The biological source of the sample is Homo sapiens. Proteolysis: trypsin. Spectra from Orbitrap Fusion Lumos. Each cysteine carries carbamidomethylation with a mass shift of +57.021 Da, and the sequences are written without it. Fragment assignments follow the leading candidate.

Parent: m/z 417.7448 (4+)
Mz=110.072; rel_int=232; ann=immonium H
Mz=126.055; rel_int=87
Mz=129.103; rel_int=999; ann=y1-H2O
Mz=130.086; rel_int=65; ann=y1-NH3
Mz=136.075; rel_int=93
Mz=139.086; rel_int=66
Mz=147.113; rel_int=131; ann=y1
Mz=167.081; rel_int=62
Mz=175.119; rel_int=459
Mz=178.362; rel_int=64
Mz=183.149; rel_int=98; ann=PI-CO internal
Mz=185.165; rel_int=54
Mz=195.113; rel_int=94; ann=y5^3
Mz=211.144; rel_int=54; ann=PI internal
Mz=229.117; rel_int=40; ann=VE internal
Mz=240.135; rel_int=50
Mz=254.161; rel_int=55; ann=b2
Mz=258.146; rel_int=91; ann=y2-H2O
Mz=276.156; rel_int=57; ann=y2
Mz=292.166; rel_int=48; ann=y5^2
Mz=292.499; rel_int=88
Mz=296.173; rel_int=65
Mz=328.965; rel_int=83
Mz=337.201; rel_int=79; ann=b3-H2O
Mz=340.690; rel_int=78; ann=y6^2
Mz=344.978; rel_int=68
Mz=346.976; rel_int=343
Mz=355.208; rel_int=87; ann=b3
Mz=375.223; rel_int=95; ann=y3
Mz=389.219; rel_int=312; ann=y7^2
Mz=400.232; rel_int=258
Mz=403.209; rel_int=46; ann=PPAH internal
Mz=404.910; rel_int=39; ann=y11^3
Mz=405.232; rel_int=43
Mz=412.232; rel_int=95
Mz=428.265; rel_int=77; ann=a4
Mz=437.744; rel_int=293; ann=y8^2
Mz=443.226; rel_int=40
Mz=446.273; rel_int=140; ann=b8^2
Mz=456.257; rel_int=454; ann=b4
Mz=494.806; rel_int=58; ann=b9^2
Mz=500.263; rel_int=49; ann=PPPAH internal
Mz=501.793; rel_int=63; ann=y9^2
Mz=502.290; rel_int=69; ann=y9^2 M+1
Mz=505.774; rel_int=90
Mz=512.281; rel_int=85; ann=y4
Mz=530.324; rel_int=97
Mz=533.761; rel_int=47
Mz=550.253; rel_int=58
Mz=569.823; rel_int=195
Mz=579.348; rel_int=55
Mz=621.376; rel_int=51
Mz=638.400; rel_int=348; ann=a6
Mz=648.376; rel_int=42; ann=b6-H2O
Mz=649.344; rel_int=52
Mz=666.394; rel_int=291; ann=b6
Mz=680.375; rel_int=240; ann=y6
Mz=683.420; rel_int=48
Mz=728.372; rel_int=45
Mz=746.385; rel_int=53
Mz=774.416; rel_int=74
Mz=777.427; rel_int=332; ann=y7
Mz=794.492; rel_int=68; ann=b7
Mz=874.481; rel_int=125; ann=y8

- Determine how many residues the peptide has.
  Number of residues: 15.

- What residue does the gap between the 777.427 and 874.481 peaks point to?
  Measured gap 97.054 versus residue mass 97.053: a match to proline (P).

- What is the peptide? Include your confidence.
  * RPTTPIKPPPAHVEK, 99%

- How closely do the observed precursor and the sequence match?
  Referenced to the computed m/z of 417.7452, the error is -1.1 ppm.

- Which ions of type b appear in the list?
  b2, b3, b4, b6, b7, b8 and b9.

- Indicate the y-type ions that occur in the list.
  y1, y2, y3, y4, y5, y6, y7, y8, y9 and y11.